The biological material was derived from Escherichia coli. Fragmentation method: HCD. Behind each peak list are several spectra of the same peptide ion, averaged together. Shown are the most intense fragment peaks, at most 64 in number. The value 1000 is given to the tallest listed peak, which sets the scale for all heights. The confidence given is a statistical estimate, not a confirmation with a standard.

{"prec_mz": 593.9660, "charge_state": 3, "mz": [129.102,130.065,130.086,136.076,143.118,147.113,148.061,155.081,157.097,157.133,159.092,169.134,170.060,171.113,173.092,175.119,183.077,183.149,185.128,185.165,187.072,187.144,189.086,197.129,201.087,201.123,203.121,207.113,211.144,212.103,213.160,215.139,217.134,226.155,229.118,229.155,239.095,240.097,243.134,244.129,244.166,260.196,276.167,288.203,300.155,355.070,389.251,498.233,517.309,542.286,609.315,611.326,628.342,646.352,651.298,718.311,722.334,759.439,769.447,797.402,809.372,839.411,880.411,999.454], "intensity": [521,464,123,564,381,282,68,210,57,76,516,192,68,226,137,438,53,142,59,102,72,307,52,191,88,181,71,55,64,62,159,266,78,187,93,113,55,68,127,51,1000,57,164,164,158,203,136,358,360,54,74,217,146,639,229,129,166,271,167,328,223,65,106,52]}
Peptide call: VKGLIEEMASAYEDPK
Reliability: 90%
Close rivals: n/a
PTMs: none | Chemical formula: C78H126N18O27S | Matched intensity: 29% | Protein: Trigger factor (tig, P0A850) | Taxon: Escherichia coli
Peak identities:
244.166 y2
136.076 immonium Y
129.102 y1-H2O
147.113 y1
651.298 y5
809.372 y7
226.155 y2-H2O
769.447 b7
722.334 y6
130.086 y1-NH3
880.411 y8
211.144 b2-NH3